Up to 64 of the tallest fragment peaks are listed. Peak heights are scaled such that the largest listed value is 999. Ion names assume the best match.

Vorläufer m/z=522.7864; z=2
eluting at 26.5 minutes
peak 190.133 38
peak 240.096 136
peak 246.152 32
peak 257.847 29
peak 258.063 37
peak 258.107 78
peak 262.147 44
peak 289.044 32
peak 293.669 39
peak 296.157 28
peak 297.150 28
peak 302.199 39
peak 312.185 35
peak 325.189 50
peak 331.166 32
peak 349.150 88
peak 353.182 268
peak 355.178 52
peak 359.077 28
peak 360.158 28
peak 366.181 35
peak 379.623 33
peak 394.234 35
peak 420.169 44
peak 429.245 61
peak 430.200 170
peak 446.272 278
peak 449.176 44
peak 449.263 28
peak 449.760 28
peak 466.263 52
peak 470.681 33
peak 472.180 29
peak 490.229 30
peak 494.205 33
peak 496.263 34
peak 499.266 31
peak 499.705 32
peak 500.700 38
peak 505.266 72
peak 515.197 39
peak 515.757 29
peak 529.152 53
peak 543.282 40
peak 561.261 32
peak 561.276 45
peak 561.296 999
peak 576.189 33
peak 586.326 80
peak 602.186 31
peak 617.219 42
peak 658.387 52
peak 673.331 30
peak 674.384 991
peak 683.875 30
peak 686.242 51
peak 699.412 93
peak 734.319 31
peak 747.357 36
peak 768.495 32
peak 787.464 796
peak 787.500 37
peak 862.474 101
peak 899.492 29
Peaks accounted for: y2 = 246.152 | y4 = 446.272 | y5 = 561.296 | y6 = 674.384 | y7 = 787.464 | y7++ = 394.234 | b2 = 258.107 | y4-NH3 = 429.245 | y5-H2O = 543.282 | y8-H2O++ = 449.263 | b2-H2O = 240.096 | b3-H2O = 353.182 | b4-H2O = 466.263
Leading candidate: EQLIDTVAR
How sure: 99%
Lower-ranked matches: none
Explained intensity: 63% | Bonds covered: 5 of 8 | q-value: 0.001 | From protein: Acyl-CoA dehydrogenase, short-chain specific (CCNA_00436, A0A0H3C4N6) | Neutral mass: 1043.558 Da

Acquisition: The sample analysed here came from Caulobacter vibrioides NA1000. Sample conditions: strain: NA1000; medium: PYE. Digestion enzyme: trypsin. What were the spectra measured on? timsTOF Pro.